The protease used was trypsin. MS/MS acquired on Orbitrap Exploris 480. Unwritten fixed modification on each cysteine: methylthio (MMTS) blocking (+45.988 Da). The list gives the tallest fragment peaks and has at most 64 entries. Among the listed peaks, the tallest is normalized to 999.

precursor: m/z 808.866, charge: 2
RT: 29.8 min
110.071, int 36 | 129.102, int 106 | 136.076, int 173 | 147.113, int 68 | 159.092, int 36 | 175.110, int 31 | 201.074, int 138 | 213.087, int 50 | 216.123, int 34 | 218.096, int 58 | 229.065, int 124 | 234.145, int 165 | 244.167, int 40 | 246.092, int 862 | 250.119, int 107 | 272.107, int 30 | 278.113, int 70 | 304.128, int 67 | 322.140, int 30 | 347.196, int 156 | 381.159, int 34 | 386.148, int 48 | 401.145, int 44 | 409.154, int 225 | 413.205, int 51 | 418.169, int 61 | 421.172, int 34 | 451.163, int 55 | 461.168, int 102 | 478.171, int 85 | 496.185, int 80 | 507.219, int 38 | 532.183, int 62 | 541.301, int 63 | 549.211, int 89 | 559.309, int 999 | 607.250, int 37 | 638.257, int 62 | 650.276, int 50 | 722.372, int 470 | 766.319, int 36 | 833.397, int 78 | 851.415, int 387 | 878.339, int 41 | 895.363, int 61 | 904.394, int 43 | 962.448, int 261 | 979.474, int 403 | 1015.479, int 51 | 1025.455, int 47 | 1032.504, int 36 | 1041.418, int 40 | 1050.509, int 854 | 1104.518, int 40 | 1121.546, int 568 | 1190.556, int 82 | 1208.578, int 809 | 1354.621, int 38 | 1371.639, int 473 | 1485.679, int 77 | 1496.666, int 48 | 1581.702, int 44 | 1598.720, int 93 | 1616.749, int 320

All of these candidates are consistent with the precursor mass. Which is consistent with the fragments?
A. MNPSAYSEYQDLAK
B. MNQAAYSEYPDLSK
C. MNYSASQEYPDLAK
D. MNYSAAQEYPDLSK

Answer: D (MNYSAAQEYPDLSK).

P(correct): 99%
Ions assigned:
y1	147.11
y2	234.15
y5	559.31
y6	722.37
y7	851.42
y8	979.47
y9	1050.51
y10	1121.55
y11	1208.58
y12	1371.64
y13	1485.68
b2	246.09
b3	409.15
b4	496.19
b6	638.26
b7	766.32
b8	895.36
y1-H2O	129.10
y5-H2O	541.30
y7-H2O	833.40
y8-NH3	962.45
y9-H2O	1032.50
y10-NH3	1104.52
y12-NH3	1354.62
b2-NH3	229.07
b4-H2O	478.17
b5-H2O	549.21
b8-NH3	878.34
a2	218.10
a3	381.16
internal-PD	213.09
internal-NY-CO	250.12
internal-NY	278.11
internal-YSA-H2O	304.13
internal-YSA	322.14
internal-PDLS	413.21
internal-QEY	421.17
imm(Y)	136.08